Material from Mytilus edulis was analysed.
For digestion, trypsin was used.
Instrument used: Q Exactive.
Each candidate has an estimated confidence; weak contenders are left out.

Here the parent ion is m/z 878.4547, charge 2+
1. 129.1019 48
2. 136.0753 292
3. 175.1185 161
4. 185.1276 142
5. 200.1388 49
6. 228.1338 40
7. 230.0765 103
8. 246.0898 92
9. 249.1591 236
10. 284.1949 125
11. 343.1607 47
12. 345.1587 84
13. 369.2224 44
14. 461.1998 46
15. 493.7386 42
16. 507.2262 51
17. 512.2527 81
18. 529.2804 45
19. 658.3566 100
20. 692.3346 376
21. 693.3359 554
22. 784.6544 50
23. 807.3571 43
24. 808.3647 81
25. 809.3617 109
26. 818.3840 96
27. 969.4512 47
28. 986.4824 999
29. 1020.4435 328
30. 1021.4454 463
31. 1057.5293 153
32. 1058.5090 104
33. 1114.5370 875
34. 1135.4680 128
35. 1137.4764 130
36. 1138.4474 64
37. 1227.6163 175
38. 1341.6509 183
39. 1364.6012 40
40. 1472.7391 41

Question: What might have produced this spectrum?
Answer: LAVMNIGAPAC[Carbamidomethyl]GANAAVR (0.99)

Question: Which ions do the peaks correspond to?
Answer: y1 (175.1185), b2 (185.1276), int(NI-CO) (200.1388), int(NI) (228.1338), int(MN) (246.0898), b3 (284.1949), int(VMN) (345.1587), y10 2+ (493.7386), b5-NH3 (512.2527), b5 (529.2804), y7 (658.3566), y8 (818.3840), y10-NH3 (969.4512), y10 (986.4824), y11 (1057.5293), y12 (1114.5370), y13 (1227.6163), y14 (1341.6509)

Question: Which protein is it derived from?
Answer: ATP-dependent 6-phosphofructokinase (MEDL_38709, A0A8S3T2K9), residues 429 to 446; number of other genes with the same peptide: 1.